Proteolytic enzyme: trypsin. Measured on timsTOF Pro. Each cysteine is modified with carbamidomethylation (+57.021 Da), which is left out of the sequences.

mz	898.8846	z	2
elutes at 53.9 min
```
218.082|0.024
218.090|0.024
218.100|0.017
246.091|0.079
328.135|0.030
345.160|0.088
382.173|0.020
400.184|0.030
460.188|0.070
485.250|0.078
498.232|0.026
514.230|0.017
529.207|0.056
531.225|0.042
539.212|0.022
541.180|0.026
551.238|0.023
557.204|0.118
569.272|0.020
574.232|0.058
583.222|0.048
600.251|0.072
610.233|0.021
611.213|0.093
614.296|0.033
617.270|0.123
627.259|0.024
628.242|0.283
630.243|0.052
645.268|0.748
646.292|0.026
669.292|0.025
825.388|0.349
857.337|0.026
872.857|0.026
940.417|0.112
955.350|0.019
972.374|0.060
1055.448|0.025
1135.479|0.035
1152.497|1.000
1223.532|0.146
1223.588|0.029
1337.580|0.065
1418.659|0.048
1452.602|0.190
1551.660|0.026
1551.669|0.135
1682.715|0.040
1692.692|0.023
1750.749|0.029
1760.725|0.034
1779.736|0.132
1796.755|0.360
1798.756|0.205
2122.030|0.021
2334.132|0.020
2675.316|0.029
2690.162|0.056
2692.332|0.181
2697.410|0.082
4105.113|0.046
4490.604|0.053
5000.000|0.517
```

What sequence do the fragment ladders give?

The precursor at m/z 898.8846 with charge 2+ has a neutral mass of 1795.755 Da.

y-ion series, C-terminus onward, starting at 19.018 (water plus a proton):
y(n) 485.250: +466.232 = an unread stretch
y(n) 614.296: +129.046 = E
y(n) 825.388: +211.092 = a gap that fits N + P (order open)
y(n) 940.417: +115.029 = D
y(n) 1055.448: +115.031 = D
y(n) 1152.497: +97.049 = P
y(n) 1223.532: +71.035 = A
y(n) 1337.580: +114.048 = N
y(n) 1452.602: +115.022 = D
y(n) 1551.669: +99.067 = V
y(n) 1682.715: +131.046 = M
What remains between the final y ion and the whole peptide (MH+)? 114.05 = N

Beginning at a proton (1.007), read the b ions from the N-terminus:
b2 246.091: +245.084 = a gap that fits M + N (order open)
b3 345.160: +99.069 = V
b4 460.188: +115.028 = D
b5 574.232: +114.044 = N
b6 645.268: +71.036 = A
b8 857.337: +212.069 = a gap that fits D + P (order open)
b9 972.374: +115.037 = D

Reading, N- to C-terminus: NMVDNAPDD<211.092>E<466.232> (unresolved stretches are given as masses).

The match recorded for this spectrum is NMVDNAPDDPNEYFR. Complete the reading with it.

- PN: calculated 211.096, observed 211.092
- YFR: calculated 466.233, observed 466.232
Peptide mass: 1795.747 Da (calculated).

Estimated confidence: confident
Labelled peaks: 246.091 (b2); 328.135 (b3-NH3); 345.160 (b3); 400.184 (internal VDNA); 460.188 (b4); 485.250 (y3); 539.212 (internal PDDPN); 557.204 (b5-NH3); 574.232 (b5); 614.296 (y4); 617.270 (a6); 627.259 (b6-H2O); 628.242 (b6-NH3); 645.268 (b6); 669.292 (y11^2+); 825.388 (y6); 857.337 (b8); 940.417 (y7); 955.350 (b9-NH3); 972.374 (b9); 1055.448 (y8); 1135.479 (y9-NH3); 1152.497 (y9); 1223.532 (y10); 1337.580 (y11); 1452.602 (y12); 1551.669 (y13); 1682.715 (y14); 1796.755 (precursor)